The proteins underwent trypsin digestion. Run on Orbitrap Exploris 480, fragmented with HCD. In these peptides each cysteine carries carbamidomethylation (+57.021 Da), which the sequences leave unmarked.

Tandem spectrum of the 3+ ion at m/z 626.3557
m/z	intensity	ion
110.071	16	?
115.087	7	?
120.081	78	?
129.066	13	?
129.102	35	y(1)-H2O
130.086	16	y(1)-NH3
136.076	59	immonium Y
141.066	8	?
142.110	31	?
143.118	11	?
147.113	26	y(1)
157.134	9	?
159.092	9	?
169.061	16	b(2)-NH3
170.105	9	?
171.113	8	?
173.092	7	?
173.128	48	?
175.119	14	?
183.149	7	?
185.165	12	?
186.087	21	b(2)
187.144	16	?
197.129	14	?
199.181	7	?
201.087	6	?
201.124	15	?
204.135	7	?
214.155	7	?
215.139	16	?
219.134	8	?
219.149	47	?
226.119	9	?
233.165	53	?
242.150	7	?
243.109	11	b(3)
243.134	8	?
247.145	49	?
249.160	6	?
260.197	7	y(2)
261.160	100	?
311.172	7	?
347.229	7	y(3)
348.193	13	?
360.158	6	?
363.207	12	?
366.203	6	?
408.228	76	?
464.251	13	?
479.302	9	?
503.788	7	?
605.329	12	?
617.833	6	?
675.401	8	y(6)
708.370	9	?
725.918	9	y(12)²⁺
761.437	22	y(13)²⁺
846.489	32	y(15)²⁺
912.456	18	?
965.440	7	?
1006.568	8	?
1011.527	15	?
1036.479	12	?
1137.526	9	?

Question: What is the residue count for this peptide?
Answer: It contains 17 residues.

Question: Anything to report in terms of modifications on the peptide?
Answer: None.

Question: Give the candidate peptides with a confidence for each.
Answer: GQGLATYRELLTNLSIK
Match probability: 0.99
Next best: none found

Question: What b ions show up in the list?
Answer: b2 and b3.

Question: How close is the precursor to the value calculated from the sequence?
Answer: The calculated value is m/z 626.3545, and the resulting error is +1.8 ppm.

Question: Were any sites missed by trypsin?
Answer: 1 missed, following R8.